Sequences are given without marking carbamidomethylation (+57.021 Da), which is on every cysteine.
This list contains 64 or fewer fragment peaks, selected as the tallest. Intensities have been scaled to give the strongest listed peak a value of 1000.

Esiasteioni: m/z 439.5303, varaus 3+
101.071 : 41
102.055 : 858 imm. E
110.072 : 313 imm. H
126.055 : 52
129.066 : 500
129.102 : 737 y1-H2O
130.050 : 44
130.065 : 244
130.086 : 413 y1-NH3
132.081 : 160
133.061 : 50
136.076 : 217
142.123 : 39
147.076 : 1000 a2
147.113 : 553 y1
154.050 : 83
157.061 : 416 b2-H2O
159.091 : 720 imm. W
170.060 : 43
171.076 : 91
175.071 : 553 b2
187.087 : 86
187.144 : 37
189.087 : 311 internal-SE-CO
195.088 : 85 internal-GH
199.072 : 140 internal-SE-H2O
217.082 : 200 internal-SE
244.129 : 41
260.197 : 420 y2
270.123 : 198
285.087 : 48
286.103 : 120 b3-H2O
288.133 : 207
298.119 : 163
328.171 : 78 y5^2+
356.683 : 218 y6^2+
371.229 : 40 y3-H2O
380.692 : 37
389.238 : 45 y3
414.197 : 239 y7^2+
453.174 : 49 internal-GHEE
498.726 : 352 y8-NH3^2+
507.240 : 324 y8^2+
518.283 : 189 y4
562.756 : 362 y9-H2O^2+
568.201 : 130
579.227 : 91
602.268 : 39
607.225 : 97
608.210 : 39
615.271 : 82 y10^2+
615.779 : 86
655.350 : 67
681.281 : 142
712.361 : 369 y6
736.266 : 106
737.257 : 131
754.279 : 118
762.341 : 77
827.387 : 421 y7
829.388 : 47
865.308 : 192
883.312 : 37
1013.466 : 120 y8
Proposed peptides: {"SSEWDGHEELK": 0.99}
Modified residues: none; Mass error: +0.8 ppm; Intensity explained: 72%; Bond coverage: 10 of 10; Source protein: Bridging integrator 2 (BIN2, Q9UBW5); Residues: 90-100; Order not fixed by the main ion series: none

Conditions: The sample was prepared from Homo sapiens. Sample conditions: material: peripheral blood mononuclear cell nuclear extract; treatment: none (nuclear proteome); extract: nuclear extract, FASP digest; method: label-free, SAX fractionation; fraction: SAX pH 4. MS/MS fragmentation: HCD.